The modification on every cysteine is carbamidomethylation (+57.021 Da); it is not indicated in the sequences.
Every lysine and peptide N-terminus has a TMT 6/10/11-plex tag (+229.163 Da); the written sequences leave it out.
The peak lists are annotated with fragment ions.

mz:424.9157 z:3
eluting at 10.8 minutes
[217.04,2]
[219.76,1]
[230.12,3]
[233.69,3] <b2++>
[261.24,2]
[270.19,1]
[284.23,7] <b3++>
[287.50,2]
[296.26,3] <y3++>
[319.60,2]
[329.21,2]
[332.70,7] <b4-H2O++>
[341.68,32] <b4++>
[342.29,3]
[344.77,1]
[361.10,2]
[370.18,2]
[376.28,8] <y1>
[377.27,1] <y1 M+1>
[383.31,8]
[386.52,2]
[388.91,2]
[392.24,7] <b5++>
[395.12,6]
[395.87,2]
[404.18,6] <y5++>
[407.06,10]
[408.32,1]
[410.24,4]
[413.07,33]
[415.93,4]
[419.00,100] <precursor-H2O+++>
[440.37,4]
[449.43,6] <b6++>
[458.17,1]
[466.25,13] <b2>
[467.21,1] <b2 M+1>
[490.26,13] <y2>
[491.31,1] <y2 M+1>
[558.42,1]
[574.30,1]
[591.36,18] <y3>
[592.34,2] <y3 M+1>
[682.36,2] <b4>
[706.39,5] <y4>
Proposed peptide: VHTDTNK 0.99
Molecular formula: C49[13C]8H95N13[15N]2O17 | Theoretical neutral mass: 1271.7239 Da | Precursor mass error: +1.0 ppm | Bond coverage: 5 of 6 | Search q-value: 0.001 | Protein match: Chloride intracellular channel protein 1 (CLIC1, O00299) | Termini: one end was not made by the enzyme | Order taken from the database: V1-H2

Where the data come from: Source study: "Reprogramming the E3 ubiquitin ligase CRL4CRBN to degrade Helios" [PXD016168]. Source species: Homo sapiens. Conditions of this sample: run type: fraction series; strain: Jurkat; material: cells; health: T-cell acute lymphoblastic leukemia cell line; time: 4 hours; tmt channels: vehicle (DMSO) x3, ALV1 1 µM, ALV2 1 µM; fraction: 4. Cleaved with trypsin. Acquisition: CID on Orbitrap Fusion Lumos. Fragment m/z values are accurate only to about 0.5.